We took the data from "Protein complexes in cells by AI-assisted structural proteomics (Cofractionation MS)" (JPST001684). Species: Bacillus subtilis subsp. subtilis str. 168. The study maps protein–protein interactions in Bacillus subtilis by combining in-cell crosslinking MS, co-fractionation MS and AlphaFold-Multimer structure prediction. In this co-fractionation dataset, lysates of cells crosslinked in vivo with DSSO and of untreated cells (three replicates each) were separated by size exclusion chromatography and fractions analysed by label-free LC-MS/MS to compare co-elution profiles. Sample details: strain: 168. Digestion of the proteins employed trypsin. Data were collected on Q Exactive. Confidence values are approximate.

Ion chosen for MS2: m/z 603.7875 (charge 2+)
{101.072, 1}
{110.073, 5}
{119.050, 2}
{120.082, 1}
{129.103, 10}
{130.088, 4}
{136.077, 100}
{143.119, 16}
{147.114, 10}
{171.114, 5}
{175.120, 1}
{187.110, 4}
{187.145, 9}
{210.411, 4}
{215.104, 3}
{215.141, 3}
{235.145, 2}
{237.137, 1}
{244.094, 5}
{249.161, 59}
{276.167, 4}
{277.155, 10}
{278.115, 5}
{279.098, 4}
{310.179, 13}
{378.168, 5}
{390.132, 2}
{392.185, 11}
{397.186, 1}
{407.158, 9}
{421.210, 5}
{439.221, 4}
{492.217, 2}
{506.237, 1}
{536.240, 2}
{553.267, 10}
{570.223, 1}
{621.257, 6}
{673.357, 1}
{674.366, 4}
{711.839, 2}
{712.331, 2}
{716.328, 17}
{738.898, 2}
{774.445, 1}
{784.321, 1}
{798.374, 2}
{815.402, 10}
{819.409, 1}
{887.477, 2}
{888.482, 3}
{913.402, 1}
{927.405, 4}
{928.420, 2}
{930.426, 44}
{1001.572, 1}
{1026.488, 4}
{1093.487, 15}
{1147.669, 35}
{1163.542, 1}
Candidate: LYDVYNEYK
Confidence: 0.99
Alternatives: none close
Mass error: -0.0 ppm | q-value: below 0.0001 | Protein match: SPbeta prophage-derived pesticidal crystal protein-like YokG (yokG, O32000) | Protein's organism: Bacillus subtilis | Precursor neutral mass: 1205.560 Da | Residues the ladder does not order: none
Peak labels:
  136.077 imm. Y
  249.161 a2
  930.426 y7
  716.328 y5
  1093.487 y8
  310.179 y2
  392.185 b3
  147.114 y1
  129.103 y1-18
  277.155 b2
  553.267 y4
  815.402 y6
  407.158 internal YNE
  378.168 internal YDV
  278.115 internal YN
  244.094 internal NE
  421.210 y3-18
  279.098 internal YD
  130.088 y1-17
  187.110 internal DV-28
  439.221 y3
  215.104 internal DV
  798.374 y6-17
  536.240 y4-17
  913.402 y7-17
  570.223 internal YNEY